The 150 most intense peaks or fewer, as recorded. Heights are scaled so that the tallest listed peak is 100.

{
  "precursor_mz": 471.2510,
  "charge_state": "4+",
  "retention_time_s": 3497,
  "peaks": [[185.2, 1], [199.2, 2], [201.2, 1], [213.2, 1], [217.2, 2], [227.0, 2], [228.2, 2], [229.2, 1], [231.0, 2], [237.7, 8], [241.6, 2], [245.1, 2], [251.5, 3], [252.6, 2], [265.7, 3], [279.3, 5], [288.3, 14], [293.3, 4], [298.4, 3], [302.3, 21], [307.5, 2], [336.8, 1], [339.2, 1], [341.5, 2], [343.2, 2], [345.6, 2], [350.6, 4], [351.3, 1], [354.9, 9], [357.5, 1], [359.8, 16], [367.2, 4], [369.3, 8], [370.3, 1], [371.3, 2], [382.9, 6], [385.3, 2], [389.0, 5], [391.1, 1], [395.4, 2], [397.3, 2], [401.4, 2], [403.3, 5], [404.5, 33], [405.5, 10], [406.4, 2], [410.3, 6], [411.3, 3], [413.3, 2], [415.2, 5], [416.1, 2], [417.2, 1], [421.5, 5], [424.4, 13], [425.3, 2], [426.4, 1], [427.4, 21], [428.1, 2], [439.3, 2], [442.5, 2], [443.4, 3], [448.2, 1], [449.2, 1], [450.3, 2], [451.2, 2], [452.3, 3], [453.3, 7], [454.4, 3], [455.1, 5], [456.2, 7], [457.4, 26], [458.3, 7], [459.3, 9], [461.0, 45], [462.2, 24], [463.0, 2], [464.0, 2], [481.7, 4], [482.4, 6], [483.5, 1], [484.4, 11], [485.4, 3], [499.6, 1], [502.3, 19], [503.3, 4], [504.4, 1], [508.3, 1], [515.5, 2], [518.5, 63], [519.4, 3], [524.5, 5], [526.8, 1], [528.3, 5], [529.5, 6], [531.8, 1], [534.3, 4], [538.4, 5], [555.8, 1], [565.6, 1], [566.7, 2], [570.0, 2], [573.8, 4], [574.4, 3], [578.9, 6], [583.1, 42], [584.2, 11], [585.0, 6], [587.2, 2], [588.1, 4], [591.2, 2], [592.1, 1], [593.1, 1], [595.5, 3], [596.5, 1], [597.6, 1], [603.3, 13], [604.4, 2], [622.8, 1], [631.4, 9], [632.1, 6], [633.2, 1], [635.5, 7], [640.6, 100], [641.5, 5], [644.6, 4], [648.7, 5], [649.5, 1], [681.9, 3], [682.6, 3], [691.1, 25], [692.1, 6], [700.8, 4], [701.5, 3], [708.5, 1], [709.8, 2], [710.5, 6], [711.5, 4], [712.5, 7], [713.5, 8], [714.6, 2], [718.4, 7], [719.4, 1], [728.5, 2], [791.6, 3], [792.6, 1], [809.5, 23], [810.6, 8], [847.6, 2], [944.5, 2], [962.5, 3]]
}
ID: MRDVTDEDIVLILGHR
Certainty: 0.99
Elemental formula: C80H136N24O26S
Theoretical neutral mass: 1880.9778 Da
Precursor mass error: -1.6 ppm
Order taken from the database: M1-R2, G14-R16
Peaks accounted for: 288.3 -> b2, 302.3 -> b5^2, 354.9 -> y6^2, 359.8 -> b6^2, 369.3 -> y3, 370.3 -> y3 iso1, 403.3 -> b3, 404.5 -> y7^2, 424.4 -> b7^2, 427.4 -> y11^3, 461.0 -> y8^2, 482.4 -> y4, 483.5 -> y4 iso1, 484.4 -> b4-H2O, 485.4 -> b4-H2O iso1, 502.3 -> b4, 503.3 -> b4 iso1, 518.5 -> y9^2, 583.1 -> y10^2, 595.5 -> y5, 596.5 -> y5 iso1, 603.3 -> b5, 604.4 -> b5 iso1, 631.4 -> y11-H2O^2, 640.6 -> y11^2, 691.1 -> y12^2, 718.4 -> b6, 719.4 -> b6 iso1, 962.5 -> b8

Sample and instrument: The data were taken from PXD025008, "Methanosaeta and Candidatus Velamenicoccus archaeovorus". Proteolysis was carried out with trypsin. Instrument and fragmentation method: LTQ Orbitrap Velos, CID. Expect fragment mass errors of up to 0.5 m/z.